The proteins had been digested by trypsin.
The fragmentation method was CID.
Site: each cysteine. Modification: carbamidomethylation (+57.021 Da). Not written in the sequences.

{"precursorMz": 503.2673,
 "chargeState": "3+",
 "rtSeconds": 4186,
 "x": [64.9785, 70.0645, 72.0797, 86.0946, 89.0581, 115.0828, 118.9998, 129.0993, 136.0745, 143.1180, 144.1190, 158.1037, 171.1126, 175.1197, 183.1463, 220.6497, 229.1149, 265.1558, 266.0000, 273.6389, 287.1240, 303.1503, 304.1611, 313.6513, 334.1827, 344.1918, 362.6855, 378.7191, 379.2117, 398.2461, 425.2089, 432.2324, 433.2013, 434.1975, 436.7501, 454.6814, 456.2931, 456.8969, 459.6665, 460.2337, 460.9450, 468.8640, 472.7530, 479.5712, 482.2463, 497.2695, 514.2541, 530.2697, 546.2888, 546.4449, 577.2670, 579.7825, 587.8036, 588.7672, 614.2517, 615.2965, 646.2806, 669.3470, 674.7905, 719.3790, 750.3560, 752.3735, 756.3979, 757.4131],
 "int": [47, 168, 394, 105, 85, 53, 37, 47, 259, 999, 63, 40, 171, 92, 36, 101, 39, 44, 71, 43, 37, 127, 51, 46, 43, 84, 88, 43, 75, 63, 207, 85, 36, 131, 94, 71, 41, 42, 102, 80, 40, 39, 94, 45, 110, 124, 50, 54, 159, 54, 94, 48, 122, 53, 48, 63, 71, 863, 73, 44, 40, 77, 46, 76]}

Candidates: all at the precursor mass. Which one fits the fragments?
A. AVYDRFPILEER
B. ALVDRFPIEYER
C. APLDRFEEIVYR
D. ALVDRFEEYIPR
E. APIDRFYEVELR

A.

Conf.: 99%
Identified fragments:
| m/z | ion |
|---|---|
| 70.0645 | P immonium |
| 72.0797 | V immonium |
| 86.0946 | L/I immonium |
| 136.0745 | Y immonium |
| 143.1180 | a2 |
| 171.1126 | b2 |
| 175.1197 | y1 |
| 303.1503 | b5++ |
| 304.1611 | y2 |
| 334.1827 | b3 |
| 378.7191 | y6++ |
| 425.2089 | b7++ |
| 433.2013 | y3 |
| 472.7530 | b8-H2O++ |
| 497.2695 | precursor-H2O+++ |
| 546.2888 | y4 |
| 587.8036 | y9++ |
| 669.3470 | y10++ |
| 752.3735 | b6 |